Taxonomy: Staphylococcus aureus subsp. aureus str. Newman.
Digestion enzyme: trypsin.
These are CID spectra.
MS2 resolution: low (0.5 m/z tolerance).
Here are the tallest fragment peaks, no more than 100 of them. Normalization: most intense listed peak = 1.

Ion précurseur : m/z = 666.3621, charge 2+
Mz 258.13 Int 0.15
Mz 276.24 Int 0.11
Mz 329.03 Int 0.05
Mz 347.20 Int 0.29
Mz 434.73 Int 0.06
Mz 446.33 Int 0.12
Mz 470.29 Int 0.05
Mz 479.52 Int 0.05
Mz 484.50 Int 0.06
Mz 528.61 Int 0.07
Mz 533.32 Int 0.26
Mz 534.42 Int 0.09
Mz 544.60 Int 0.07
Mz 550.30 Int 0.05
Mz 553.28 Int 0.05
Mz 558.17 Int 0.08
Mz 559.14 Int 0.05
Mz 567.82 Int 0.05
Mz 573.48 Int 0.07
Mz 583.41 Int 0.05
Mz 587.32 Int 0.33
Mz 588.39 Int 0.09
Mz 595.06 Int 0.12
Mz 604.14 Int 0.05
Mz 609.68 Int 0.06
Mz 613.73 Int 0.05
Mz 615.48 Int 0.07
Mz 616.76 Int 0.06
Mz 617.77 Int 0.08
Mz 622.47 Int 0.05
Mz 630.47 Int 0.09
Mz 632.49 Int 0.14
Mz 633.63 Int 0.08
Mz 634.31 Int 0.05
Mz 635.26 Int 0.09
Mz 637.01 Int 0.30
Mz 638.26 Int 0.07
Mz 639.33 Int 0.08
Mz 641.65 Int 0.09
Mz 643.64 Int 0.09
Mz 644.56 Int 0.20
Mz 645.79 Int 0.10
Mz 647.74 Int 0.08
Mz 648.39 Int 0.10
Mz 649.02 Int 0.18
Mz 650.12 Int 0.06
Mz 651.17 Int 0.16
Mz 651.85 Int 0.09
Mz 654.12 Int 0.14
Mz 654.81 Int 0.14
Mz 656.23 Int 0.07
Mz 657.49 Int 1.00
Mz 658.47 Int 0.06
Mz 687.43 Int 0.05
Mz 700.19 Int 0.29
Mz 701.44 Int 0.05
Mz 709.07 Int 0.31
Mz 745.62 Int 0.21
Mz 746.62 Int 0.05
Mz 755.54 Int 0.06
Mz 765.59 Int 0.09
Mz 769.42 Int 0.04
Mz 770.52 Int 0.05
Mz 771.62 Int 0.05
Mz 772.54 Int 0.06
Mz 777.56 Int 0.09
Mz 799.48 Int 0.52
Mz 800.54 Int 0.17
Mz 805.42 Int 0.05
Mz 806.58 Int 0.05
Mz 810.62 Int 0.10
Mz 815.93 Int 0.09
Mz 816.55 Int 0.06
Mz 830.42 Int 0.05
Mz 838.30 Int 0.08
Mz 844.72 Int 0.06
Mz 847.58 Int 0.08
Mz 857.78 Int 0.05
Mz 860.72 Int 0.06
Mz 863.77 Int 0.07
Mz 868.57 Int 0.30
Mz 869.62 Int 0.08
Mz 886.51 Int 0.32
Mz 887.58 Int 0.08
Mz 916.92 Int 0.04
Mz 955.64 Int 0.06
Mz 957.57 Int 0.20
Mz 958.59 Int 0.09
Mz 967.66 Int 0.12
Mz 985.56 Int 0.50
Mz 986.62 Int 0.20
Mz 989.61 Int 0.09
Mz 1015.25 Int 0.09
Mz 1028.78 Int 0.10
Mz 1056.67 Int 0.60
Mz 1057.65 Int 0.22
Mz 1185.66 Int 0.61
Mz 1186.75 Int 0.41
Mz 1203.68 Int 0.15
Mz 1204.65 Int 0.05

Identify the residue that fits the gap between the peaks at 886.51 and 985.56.
Gap 99.05: valine (V), residue mass 99.07.

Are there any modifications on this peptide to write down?
None.

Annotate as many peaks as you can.
276.24 y2 | 347.20 y3 | 446.33 y4 | 533.32 y5 | 534.42 y5 isotope | 573.48 y10 2+ | 587.32 b5 | 588.39 b5 isotope | 632.49 y6 | 657.49 p-H2O 2+ | 745.62 y7 | 746.62 y7 isotope | 799.48 b7 | 800.54 b7 isotope | 868.57 b8-H2O | 886.51 b8 | 887.58 b8 isotope | 957.57 a9 | 985.56 b9 | 986.62 b9 isotope | 989.61 y9 | 1056.67 b10 | 1057.65 b10 isotope | 1185.66 b11 | 1186.75 b11 isotope

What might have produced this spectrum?
VSREDIVSVAEK [very high]

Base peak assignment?
It is p-H2O 2+ at m/z 657.49: the whole peptide after loss of water.

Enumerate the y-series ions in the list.
y2, y3, y4, y5, y6, y7, y9 and y10.

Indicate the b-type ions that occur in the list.
b5, b7, b8, b9, b10 and b11.